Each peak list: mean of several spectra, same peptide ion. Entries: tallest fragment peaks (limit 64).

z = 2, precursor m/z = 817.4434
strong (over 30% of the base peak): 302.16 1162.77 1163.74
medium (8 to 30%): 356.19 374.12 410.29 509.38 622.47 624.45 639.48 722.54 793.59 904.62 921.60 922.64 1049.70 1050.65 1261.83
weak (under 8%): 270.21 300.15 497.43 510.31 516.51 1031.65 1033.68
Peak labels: 302.16: b3 | 356.19: b4-NH3 | 516.51: y9-H2O 2+ | 622.47: y11-H2O 2+ | 722.54: y6 | 793.59: y7 | 904.62: y8-NH3 | 921.60: y8 | 922.64: y8 M+1 | 1031.65: y9-H2O | 1049.70: y9 | 1050.65: y9 M+1 | 1162.77: y10 | 1163.74: y10 M+1 | 1261.83: y11
Peptide candidates:
* DDAAVLQQAVVIYTK | secure, 99%
PTMs: none
Formula: C73H120N18O24
Matched intensity: 79%
Order taken from the database: D1-A3, V10-K15

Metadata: In terms of species, the sample is from Zea mays. These are HCD spectra. Fragment tolerance: 0.5 m/z.